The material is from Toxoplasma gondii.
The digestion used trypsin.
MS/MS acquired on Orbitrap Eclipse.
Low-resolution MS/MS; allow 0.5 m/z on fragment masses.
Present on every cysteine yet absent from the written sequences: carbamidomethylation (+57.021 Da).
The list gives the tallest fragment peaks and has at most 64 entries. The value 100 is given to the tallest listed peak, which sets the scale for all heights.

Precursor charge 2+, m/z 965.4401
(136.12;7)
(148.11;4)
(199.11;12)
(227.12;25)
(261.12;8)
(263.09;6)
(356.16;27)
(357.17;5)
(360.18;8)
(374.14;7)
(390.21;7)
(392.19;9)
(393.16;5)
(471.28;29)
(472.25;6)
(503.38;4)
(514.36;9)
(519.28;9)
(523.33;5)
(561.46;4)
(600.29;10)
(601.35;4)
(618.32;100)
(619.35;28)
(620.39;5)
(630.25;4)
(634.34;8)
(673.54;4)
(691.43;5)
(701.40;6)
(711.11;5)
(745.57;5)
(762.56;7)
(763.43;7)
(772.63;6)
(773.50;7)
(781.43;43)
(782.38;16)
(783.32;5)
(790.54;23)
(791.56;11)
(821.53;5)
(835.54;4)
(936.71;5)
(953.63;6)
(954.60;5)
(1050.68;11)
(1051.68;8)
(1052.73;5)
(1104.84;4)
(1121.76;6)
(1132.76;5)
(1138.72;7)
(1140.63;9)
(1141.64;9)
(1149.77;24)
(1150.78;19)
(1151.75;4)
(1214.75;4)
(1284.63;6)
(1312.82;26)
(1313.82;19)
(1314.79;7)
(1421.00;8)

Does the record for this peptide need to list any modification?
No reportable modification.

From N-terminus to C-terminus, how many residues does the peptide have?
16 amino acid residues.

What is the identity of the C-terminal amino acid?
E, glutamate.

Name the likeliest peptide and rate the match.
GKLYNDVPYVYPEEDE
Reliability: firm, 99%
Other contenders: none found

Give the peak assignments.
136.12 -> Y immonium, 148.11 -> y1, 263.09 -> y2, 392.19 -> y3, 503.38 -> y4-H2O, 600.29 -> y5-H2O, 618.32 -> y5, 619.35 -> y5 13C, 673.54 -> b6-H2O, 691.43 -> b6, 762.56 -> a7, 763.43 -> y6-H2O, 772.63 -> b7-H2O, 773.50 -> b7-NH3, 781.43 -> y6, 782.38 -> y6 13C, 790.54 -> b7, 791.56 -> b7 13C, 1050.68 -> b9, 1051.68 -> b9 13C, 1121.76 -> a10, 1132.76 -> b10-NH3, 1140.63 -> y9, 1149.77 -> b10, 1150.78 -> b10 13C, 1312.82 -> b11, 1313.82 -> b11 13C

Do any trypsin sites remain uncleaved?
1 skipped, after K2.